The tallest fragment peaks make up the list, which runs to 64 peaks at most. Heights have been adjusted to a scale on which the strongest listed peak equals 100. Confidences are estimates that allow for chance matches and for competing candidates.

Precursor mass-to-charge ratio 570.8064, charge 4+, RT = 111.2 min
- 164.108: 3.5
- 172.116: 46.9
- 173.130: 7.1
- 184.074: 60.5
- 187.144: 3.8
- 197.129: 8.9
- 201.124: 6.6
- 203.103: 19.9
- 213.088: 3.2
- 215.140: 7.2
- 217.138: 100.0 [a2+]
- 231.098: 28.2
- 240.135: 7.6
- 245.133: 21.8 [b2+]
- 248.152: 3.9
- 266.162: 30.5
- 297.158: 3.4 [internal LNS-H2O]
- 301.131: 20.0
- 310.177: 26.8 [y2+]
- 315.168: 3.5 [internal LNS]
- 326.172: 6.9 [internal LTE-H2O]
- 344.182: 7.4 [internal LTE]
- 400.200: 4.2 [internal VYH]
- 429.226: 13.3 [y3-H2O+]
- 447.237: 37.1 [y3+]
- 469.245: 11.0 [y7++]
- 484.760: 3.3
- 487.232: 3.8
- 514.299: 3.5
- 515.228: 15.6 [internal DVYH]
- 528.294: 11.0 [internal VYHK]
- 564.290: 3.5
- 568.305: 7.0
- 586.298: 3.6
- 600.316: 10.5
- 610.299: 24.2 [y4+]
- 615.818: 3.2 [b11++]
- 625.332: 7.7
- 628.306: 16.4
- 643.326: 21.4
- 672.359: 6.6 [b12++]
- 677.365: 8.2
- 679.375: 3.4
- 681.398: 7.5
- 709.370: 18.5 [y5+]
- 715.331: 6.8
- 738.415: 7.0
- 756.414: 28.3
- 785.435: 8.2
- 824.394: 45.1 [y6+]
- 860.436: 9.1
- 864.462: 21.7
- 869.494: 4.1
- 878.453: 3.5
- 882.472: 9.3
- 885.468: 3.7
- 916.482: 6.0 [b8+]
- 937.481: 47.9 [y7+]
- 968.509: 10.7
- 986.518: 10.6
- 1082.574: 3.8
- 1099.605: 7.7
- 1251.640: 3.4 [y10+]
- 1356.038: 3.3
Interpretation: MLTELEKALNSIIDVYHKY
Confidence: 99%
Competing matches: none
Molecular formula: C104H166N24O31S | Backbone bonds with an ion: 10 of 18 | Protein match: Protein S100-A8 (S100A8, P05109) | Measured neutral mass: 2279.196 Da | Order not shown by the fragments: M1-L2, T3-A8, N10-S11, K18-Y19

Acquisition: The sample under study is from Homo sapiens. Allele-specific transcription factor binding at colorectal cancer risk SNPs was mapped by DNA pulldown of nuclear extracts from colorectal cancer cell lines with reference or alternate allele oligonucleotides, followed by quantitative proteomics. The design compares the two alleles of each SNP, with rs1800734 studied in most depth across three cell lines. The fragmentation method was HCD.